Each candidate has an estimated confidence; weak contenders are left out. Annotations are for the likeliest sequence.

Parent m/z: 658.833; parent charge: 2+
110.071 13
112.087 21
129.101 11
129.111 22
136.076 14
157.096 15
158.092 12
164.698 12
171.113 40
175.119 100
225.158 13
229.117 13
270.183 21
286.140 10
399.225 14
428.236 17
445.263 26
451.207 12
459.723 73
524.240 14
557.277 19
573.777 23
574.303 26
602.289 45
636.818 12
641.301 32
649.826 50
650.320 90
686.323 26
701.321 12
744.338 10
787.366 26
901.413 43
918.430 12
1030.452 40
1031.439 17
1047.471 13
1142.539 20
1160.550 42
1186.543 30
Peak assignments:
175.119 → y1 +R
445.263 → y3 +NR
574.303 → y4 +E
918.430 → y7 +NTE
459.723 → y7^2
1047.471 → y8 +E
524.240 → y8^2
573.777 → y9^2 +V
602.289 → y10^2 +G
171.113 → b2 +IG
270.183 → b3 +V
399.225 → b4 +E
1142.539 → b10
158.092 → y1-NH3
428.236 → y3-NH3
557.277 → y4-NH3
686.323 → y5-NH3
787.366 → y6-NH3
901.413 → y7-NH3
451.207 → y7-NH3^2
1030.452 → y8-NH3
1186.543 → y10-NH3
649.826 → parent-H2O^2
650.320 → parent-NH3^2
129.101 → internal-GV-CO
157.096 → internal-GV
229.117 → internal-VE
286.140 → internal-GVE
112.087 → Imm-R-NH3
Candidate: IGVENTEENRR (prob. 0.99)
Mods: none
Theoretical neutral mass: 1315.6480 Da
Explained intensity: 81%
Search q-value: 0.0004
Protein's organism: Homo sapiens
Peptide ends: one end was not made by the enzyme
Stretches of unproven order: N5-E7, N9-R10

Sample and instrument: organism=Homo sapiens. Sample details: material: brain tissue, entorhinal cortex; clinical group: Alzheimer's disease (Braak stage III-IV); extract: NAS-d3 chemical acetylation, unenriched peptides (global proteome and acetylome). Digestion enzyme: trypsin. Note that the data were acquired on Q Exactive HF with HCD fragmentation.